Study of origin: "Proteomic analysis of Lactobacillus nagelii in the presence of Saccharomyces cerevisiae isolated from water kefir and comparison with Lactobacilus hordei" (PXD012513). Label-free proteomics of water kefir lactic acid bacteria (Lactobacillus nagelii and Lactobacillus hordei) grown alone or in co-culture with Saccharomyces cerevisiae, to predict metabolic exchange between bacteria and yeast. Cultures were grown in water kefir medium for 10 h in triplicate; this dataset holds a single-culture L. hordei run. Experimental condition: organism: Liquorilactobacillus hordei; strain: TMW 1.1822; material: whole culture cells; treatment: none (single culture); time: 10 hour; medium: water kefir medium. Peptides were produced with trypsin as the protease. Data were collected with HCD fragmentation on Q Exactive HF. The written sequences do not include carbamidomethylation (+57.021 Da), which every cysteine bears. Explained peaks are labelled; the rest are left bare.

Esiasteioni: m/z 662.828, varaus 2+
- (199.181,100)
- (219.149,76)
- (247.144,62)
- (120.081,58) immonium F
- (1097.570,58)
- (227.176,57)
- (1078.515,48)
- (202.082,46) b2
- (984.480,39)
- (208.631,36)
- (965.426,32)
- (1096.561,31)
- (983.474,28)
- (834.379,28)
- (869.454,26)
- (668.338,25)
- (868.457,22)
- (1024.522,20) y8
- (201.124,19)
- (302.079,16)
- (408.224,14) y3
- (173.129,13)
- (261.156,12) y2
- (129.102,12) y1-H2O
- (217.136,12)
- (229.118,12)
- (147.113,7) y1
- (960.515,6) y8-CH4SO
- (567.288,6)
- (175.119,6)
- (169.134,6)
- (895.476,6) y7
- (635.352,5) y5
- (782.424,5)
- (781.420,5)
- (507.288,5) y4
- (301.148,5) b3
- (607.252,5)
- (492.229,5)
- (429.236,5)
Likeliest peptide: SNVEM[+15.9949]LQVFNK (0.95)
Mods: oxidation on M5 | Molecular formula: C57H93N15O19S | Cleavages seen: 8 of 10 | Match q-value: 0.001 | Taxon: Liquorilactobacillus hordei | Precursor neutral mass: 1323.641 Da
Probably co-isolated: LIIDSLTTQYR (2+), giving 175.119 [y1]; 227.176 [b2]; 567.288 [y4]; 668.338 [y5]; 781.420 [y6]; 868.457 [y7]; 983.474 [y8]; 1096.561 [y9]